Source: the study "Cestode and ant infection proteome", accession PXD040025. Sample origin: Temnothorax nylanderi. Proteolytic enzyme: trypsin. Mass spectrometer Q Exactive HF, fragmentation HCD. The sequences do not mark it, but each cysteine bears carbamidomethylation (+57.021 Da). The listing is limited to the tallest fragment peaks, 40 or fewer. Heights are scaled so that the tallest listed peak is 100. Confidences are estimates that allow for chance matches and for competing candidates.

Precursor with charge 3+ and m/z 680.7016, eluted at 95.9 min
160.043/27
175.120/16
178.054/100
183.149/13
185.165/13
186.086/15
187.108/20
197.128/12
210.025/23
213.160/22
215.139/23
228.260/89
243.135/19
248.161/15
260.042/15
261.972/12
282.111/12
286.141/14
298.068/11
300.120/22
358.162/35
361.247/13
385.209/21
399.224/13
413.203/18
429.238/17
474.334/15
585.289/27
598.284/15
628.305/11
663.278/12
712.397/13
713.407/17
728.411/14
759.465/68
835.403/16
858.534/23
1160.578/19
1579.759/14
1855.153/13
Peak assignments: 215.14 is a2, 243.14 is b2, 248.16 is y2, 282.11 is internal-PSD-H2O, 286.14 is internal-DLG, 300.12 is internal-PSD, 358.16 is b3, 361.25 is y3, 385.21 is internal-VGEV, 399.22 is internal-GEVI, 413.20 is internal-PSDL, 474.33 is y4, 585.29 is b5, 598.28 is internal-PSDLGQ, 728.41 is y14^2, 759.47 is y7, 858.53 is y8
Peptide call: LEDVQPSDLGQVGEVIITK
Match probability: 90%
Mods: none; Calculated monoisotopic mass: 2039.0787 Da; Backbone bonds with an ion: 8 of 18; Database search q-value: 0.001; Residues whose order the peaks leave open: L1-E2, V4-Q5, P6-Q11, G13-V15, T18-K19